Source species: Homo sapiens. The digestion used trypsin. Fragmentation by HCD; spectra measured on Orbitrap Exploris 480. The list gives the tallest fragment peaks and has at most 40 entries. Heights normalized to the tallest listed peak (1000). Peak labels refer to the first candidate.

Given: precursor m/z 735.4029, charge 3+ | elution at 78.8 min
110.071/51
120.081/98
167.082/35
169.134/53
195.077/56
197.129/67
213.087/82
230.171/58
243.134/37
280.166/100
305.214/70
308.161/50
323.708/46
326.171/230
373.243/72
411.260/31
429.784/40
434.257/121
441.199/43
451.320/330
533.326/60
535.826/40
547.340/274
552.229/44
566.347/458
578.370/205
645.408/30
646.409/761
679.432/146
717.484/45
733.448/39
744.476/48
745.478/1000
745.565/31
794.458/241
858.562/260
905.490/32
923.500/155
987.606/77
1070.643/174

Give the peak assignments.
y1 +K(tmtpro)	451.320
y2 +D	566.347
y3 +I	679.432
y4 +D	794.458
y5 +E	923.500
b1 +(tmtpro)-E	434.257
b2 +I	547.340
b3 +V	646.409
b4 +V	745.478
b5 +L	858.562
b6 +E	987.606
y5-18	905.490
b7-98	1070.643
a4	717.484
int(LE)	243.134
tag ion	305.214

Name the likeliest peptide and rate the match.
(tmtpro)-EIVVLET(ph)LEDIDK(tmtpro)
Assignment confidence: 99%

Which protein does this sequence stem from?
Reticulocalbin-1 (RCN1, Q15293), residues 205 to 217.

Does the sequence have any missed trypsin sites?
No, none.

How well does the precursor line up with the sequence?
With a calculated m/z of 735.4035, the error comes to -0.8 ppm.

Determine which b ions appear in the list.
b1, b2, b3, b4, b5 and b6.